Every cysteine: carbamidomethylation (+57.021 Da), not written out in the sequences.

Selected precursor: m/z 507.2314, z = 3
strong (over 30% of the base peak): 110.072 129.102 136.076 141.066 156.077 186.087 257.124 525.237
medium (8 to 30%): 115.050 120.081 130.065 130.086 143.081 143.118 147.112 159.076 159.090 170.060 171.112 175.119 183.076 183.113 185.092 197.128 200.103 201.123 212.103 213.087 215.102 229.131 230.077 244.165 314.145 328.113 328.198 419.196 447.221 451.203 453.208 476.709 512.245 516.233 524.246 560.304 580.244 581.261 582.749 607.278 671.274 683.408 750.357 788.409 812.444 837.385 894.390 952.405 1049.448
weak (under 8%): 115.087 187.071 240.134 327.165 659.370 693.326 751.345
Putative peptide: GGAAVDPDSGLEHSAH
Assignment confidence: confident
Mods: none
Theoretical neutral mass: 1518.6699 Da
Mass error: +1.6 ppm
Source protein: Poly [ADP-ribose] polymerase 1 (PARP1, P09874)
Residues: 529-544
Measured neutral mass: 1518.672 Da
Order taken from the database: S14-A15
Fragment annotation:
mz,ion
110.072,Imm-H
115.050,b2
115.087,int(AA-28)
141.066,int(SA-18)
143.081,int(AA)
143.118,int(AV-28)
156.077,y1
159.076,int(SA)
171.112,int(AV)
185.092,int(DP-28)
186.087,b3
200.103,int(GAA)
213.087,int(DP)
215.102,int(VD)
229.131,a4
257.124,b4
314.145,y3
328.113,int(DPD)
419.196,y8^2+
451.203,y4
453.208,b6-18
476.709,y9^2+
516.233,y10-18^2+
525.237,y10^2+
580.244,y5
582.749,y11^2+
693.326,y6
750.357,y7
837.385,y8
952.405,y9

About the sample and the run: Taxonomy: Homo sapiens. Recorded for this sample: strain: LoVo. Fragmentation was carried out by HCD.